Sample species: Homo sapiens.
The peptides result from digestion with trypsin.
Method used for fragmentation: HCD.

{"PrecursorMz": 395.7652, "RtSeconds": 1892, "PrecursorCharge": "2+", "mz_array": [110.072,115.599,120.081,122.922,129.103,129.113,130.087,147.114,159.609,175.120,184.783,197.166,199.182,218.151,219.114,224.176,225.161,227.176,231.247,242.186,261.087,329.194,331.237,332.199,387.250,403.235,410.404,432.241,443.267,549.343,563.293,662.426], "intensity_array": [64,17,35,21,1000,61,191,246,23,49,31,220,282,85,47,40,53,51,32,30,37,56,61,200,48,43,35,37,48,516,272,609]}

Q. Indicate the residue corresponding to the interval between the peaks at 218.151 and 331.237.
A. Spacing 113.086 -> leucine or isoleucine (L/I), residue mass 113.084.

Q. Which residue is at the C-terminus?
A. Lysine (K)

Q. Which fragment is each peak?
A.
y1 +K: 147.11
y2 +A: 218.15
y3 +L: 331.24
y5 +FA: 549.34
y6 +L: 662.43
b2 +KL: 242.19
y1-H2O: 129.10
y1-NH3: 130.09
b2-H2O: 224.18
b2-NH3: 225.16
b4-NH3: 443.27
precursor-NH3 2+: 387.25
internal-FA: 219.11
internal-LFA: 332.20
internal-FALA: 403.24
imm(F): 120.08

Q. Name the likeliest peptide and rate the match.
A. KLFALAK 99%

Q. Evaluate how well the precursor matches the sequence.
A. Since the calculated m/z is 395.7629, the error works out to +5.8 ppm.

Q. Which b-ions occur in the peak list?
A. b2.

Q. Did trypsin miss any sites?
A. Missed sites: 1, after K1.